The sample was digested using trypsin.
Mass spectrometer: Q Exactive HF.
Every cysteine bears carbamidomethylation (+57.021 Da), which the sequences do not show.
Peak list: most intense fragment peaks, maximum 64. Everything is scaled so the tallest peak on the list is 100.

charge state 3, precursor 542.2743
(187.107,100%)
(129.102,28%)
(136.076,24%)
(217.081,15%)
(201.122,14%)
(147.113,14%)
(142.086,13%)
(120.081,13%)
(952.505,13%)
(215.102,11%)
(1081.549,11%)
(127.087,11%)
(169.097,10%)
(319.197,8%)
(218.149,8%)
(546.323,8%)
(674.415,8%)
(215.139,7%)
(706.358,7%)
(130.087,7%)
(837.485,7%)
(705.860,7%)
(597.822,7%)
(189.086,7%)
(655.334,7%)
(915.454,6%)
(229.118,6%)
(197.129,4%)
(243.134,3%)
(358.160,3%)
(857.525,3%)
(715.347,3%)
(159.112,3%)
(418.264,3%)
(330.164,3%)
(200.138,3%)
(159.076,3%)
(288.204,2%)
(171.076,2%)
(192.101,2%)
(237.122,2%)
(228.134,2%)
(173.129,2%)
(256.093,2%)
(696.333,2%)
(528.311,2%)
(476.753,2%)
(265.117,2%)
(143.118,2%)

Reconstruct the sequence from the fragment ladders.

For precursor m/z 542.2743 and charge 3+: neutral mass 1623.801 Da.

y series, C-terminal residue first, counted from water plus a proton (19.018):
y1 147.113: +128.095 = K
y2 218.149: +71.036 = A
y3 319.197: +101.048 = T
y4 418.264: +99.067 = V
y5 546.323: +128.059 = Q
y6 674.415: +128.092 = K
y7 837.485: +163.070 = Y
y8 952.505: +115.020 = D
y9 1081.549: +129.044 = E
Whole peptide (MH+) minus the last y ion: 543.26 = unidentified residues

These singly charged ions give only part of the sequence: (543.26 Da)EDYKQVTAK.

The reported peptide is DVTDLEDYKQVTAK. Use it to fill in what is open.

The gap of 543.26 is DVTDL, calculated 543.254.
Peptide mass: 1623.799 Da (calculated).

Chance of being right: 99%
What each peak is: 147.11 (y1), 218.15 (y2), 319.20 (y3), 418.26 (y4), 546.32 (y5), 674.42 (y6), 837.49 (y7), 952.51 (y8), 476.75 (y8++), 1081.55 (y9), 597.82 (y10++), 655.33 (y11++), 705.86 (y12++), 215.10 (b2), 129.10 (y1-H2O), 130.09 (y1-NH3), 200.14 (y2-H2O), 201.12 (y2-NH3), 528.31 (y5-H2O), 187.11 (a2), 189.09 (int(TD-CO)), 215.14 (int(LE-CO)), 217.08 (int(TD)), 228.13 (int(QV)), 229.12 (int(DL)), 243.13 (int(LE)), 330.16 (int(TDL)), 358.16 (int(DLE)), 136.08 (imm Y), 706.36 (y12++ isotope)